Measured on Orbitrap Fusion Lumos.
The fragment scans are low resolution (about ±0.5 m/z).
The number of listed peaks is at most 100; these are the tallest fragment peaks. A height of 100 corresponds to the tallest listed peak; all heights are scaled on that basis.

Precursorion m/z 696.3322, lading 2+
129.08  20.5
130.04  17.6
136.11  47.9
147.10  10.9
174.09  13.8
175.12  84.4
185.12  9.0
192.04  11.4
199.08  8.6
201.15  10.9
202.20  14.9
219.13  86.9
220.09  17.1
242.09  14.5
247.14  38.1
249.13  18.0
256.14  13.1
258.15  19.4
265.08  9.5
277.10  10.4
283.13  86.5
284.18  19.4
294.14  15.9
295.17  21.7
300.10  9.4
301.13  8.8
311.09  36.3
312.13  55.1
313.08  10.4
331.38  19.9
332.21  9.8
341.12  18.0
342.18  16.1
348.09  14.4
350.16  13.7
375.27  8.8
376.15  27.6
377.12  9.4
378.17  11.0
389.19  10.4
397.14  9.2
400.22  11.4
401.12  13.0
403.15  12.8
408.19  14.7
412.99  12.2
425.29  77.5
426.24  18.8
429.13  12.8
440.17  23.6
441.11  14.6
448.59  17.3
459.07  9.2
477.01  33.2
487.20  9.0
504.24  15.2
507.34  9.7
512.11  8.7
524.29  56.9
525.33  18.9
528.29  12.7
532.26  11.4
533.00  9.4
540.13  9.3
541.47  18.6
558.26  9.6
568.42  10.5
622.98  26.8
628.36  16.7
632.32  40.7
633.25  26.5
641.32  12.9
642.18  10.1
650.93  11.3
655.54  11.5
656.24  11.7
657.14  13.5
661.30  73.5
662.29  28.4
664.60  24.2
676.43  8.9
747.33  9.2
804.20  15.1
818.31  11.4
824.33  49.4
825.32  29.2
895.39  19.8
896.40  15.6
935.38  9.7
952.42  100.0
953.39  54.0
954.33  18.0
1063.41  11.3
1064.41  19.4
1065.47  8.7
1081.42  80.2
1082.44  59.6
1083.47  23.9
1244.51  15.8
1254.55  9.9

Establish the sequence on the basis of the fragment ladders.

The 2+ precursor at m/z 696.3322 corresponds to a neutral mass of 1390.650 Da.

y ions read from the C-terminal end; the starting point is water plus a proton (19.018):
y1 175.12: +156.10 = R
y2 312.13: +137.01 = H
y3 425.29: +113.16 = L/I
y4 524.29: +99.00 = V
y5 661.30: +137.01 = H
y6 824.33: +163.03 = Y
y7 895.39: +71.06 = A
y8 952.42: +57.03 = G
y9 1081.42: +129.00 = E
y10 1244.51: +163.09 = Y
Beyond the last y ion, up to the whole peptide (MH+): 147.15 = maybe F, or M(+15.99)

b series from the N-terminal end, starting value H+ (1.007):
b2 311.09: +310.08 = a mass that would fit F + Y, or M(+15.99) + Y
b3 440.17: +129.08 = E

Together the steps give [147.15 Da]YEGAYHVLHR, with each open stretch written as its mass. Any L could be I.

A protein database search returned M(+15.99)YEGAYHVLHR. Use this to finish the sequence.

The gap of 147.15 is M(+15.99), calculated 147.035.
Peptide mass: 1390.645 Da (calculated).

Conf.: 0.99
Assigned peaks: {"175.12": "y1+", "312.13": "y2+", "425.29": "y3+", "524.29": "y4+", "661.30": "y5+", "331.38": "y5++", "824.33": "y6+", "895.39": "y7+", "952.42": "y8+", "477.01": "y8++", "1081.42": "y9+", "541.47": "y9++", "1244.51": "y10+", "622.98": "y10++", "311.09": "b2+", "440.17": "b3+", "294.14": "y2-H2O+", "408.19": "y3-NH3+", "283.13": "a2+", "136.11": "Y immonium", "426.24": "y3+ iso1", "525.33": "y4+ iso1", "662.29": "y5+ iso1", "825.32": "y6+ iso1", "953.39": "y8+ iso1", "1082.44": "y9+ iso1"}